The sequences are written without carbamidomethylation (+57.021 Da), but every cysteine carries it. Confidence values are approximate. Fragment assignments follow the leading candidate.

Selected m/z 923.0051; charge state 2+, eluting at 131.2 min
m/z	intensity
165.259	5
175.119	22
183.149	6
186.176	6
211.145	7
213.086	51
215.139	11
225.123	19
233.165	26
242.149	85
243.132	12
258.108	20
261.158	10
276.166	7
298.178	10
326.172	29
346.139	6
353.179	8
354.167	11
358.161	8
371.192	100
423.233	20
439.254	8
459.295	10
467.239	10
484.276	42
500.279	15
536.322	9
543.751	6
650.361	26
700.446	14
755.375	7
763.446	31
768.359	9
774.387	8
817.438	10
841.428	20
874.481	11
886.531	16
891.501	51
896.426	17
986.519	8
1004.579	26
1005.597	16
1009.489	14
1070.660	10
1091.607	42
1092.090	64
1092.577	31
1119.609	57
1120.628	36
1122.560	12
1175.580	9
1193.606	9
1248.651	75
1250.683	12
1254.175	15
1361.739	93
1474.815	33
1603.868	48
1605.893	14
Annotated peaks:
175.119,y1+
215.139,int EI-CO
225.123,b2-NH3+
233.165,int LF-CO
242.149,b2+
243.132,int EI
258.108,int QE
261.158,int LF
276.166,y2+
353.179,b3-H2O+
354.167,b3-NH3+
358.161,int LED
371.192,b3+
423.233,y3+
484.276,b4+
536.322,y4+
650.361,y5+
763.446,y6+
841.428,b7+
874.481,y7-NH3+
891.501,y7+
1004.579,y8+
1119.609,y9+
1248.651,y10+
1361.739,y11+
1474.815,y12+
1603.868,y13+
Suggested sequence: LQEILEDIQLNLFTR
How sure: very high
PTMs: none | Chemical formula: C83H137N21O26 | Intensity explained: 62% | Bonds covered: 13 of 14 | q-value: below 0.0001 | Order not shown by the fragments: L1-Q2

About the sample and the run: Sample: Cricetulus griseus. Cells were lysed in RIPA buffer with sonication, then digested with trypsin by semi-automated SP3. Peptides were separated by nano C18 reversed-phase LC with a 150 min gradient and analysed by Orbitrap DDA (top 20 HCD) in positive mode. Recorded for this sample: strain: CHO-K1 (monoclonal antibody producing); material: cells; medium: SFM-II; treatment: 37 °C (no shift). The proteins had been digested by trypsin. The instrument in this experiment was Orbitrap Eclipse; ions were fragmented by HCD.